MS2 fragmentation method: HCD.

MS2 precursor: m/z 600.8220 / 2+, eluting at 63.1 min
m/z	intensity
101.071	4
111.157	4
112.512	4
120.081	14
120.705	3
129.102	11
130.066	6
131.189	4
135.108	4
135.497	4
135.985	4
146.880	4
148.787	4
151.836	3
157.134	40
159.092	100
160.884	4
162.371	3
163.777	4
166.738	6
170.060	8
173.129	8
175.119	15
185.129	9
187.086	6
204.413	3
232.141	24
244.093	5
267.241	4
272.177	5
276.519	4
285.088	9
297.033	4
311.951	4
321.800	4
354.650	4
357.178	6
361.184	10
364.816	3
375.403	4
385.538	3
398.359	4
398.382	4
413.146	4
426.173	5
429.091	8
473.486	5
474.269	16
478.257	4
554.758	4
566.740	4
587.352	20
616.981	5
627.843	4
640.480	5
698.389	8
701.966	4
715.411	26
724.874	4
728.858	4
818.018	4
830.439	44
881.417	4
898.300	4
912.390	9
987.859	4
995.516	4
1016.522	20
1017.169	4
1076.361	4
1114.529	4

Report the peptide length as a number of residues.
Residue count: 10.

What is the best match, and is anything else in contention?
ALWDQLLEGR
Assignment confidence: 99%

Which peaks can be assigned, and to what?
101.071 immonium Q; 157.134 a2; 159.092 immonium W; 175.119 y1; 185.129 b2; 232.141 y2; 244.093 internal DQ; 357.178 internal DQL; 361.184 y3; 474.269 y4; 587.352 y5; 698.389 y6-17; 715.411 y6; 830.439 y7; 1016.522 y8

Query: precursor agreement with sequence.
The deviation from the calculated m/z of 600.8222 is -0.4 ppm.

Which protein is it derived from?
Protein AATF (AATF, Q9NY61), residues 232 to 241.

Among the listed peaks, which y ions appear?
y1, y2, y3, y4, y5, y6, y7 and y8.